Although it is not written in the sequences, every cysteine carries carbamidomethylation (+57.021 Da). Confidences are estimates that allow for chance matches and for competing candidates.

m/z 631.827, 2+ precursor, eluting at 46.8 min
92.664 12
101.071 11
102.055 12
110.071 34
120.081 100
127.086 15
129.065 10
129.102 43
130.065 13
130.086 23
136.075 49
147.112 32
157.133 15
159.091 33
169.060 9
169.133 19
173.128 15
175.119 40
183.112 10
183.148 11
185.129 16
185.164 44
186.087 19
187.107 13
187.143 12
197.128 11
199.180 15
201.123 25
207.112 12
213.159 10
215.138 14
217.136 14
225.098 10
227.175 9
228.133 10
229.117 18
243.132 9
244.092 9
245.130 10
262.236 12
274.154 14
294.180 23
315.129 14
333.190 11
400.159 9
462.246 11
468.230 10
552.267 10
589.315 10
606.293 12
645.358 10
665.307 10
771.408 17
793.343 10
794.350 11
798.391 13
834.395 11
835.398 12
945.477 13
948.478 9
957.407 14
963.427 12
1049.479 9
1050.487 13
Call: LVS(+27.99)HFVEEFK - 75%
Measured neutral mass: 1261.639 Da
Interpreted peaks:
147.112	y(1)
294.180	y(2)
552.267	y(4)
468.230	y(7)^2
1050.487	y(8)
213.159	b(2)
129.102	y(1)-H2O
130.086	y(1)-NH3
185.164	a(2)
400.159	internal S(+27.99)HF
102.055	Imm-E
110.071	Imm-H
120.081	Imm-F

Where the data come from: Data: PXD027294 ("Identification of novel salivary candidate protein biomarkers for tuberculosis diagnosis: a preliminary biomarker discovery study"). This sample is of Homo sapiens origin. Recorded for this sample: material: saliva. Cleaved with trypsin. Tandem mass spectra were obtained on Q Exactive by means of HCD fragmentation.